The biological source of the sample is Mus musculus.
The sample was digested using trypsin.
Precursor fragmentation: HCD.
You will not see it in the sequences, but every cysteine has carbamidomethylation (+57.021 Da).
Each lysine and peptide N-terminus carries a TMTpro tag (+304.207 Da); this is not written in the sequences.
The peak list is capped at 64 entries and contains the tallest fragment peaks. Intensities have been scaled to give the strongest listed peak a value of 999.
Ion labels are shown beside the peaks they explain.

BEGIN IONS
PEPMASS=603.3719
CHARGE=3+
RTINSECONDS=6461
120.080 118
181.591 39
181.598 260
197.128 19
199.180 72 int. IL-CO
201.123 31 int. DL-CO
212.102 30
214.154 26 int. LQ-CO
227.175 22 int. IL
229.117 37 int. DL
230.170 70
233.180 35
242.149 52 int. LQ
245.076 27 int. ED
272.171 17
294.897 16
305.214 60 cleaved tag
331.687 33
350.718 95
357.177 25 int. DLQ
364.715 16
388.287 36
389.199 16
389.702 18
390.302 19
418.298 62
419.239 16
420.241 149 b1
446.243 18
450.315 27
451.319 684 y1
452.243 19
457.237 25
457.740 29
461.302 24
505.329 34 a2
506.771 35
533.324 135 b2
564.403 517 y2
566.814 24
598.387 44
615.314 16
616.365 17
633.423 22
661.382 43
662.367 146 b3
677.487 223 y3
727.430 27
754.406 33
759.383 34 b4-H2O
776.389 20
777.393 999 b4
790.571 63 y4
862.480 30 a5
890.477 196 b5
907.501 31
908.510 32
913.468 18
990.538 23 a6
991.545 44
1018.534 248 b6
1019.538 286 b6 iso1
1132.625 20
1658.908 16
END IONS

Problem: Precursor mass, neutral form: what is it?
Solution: 1807.094 Da; that is (m/z − 1.00728) times 3.

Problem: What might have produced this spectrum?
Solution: DLEDLQILIK (very high, 99%)